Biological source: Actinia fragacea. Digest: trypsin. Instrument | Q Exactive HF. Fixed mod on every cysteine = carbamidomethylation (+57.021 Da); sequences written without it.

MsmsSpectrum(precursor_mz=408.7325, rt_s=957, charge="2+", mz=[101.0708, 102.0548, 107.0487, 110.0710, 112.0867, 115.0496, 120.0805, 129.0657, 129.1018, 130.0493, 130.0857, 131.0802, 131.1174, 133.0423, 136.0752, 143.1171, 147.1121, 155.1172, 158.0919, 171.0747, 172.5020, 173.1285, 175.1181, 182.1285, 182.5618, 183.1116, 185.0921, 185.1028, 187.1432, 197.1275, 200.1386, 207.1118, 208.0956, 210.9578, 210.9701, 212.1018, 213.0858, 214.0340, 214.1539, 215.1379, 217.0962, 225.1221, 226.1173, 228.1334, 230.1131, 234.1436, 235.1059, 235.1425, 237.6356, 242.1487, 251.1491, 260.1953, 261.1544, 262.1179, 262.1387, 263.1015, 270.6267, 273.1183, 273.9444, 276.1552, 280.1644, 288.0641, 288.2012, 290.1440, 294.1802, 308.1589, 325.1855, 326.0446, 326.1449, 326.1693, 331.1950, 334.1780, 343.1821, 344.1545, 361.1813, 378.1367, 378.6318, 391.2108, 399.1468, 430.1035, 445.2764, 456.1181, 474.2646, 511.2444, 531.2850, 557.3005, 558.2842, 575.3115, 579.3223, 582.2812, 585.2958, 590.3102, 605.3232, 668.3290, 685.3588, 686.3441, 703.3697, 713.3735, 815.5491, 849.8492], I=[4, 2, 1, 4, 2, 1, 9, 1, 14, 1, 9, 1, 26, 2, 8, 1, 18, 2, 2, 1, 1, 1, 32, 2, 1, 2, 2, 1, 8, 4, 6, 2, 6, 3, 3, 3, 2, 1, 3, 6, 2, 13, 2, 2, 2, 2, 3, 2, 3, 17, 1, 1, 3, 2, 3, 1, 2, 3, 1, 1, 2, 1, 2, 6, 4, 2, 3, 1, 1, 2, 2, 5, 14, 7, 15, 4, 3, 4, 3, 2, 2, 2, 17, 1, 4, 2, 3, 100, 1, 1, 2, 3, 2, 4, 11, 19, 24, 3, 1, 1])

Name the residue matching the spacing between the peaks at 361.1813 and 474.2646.
Between the peaks lies a gap of 113.0833, matching leucine or isoleucine (L/I), for which the residue mass is 113.0841.

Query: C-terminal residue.
R (arginine).

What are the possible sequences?
#1 IQTLADR: firm

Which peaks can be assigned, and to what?
101.0708 immonium Q; 112.0867 immonium R-NH3; 158.0919 y1-NH3+; 175.1181 y1+; 187.1432 internal TL-CO; 197.1275 internal TL-H2O; 212.1018 internal QT-H2O; 214.1539 a2+; 215.1379 internal TL; 225.1221 b2-NH3+; 230.1131 internal QT; 237.6356 y4++; 242.1487 b2+; 273.1183 y2-NH3+; 290.1440 y2+; 325.1855 b3-H2O+; 326.1693 b3-NH3+; 343.1821 y6-H2O++; 344.1545 y3-NH3+; 361.1813 y3+; 474.2646 y4+; 557.3005 y5-H2O+; 558.2842 y5-NH3+; 575.3115 y5+; 685.3588 y6-H2O+; 686.3441 y6-NH3+; 703.3697 y6+

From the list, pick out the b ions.
b2.

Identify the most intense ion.
The peak at m/z 575.3115 belongs to y5+, i.e. the last 5 residues (TLADR), charge 1+.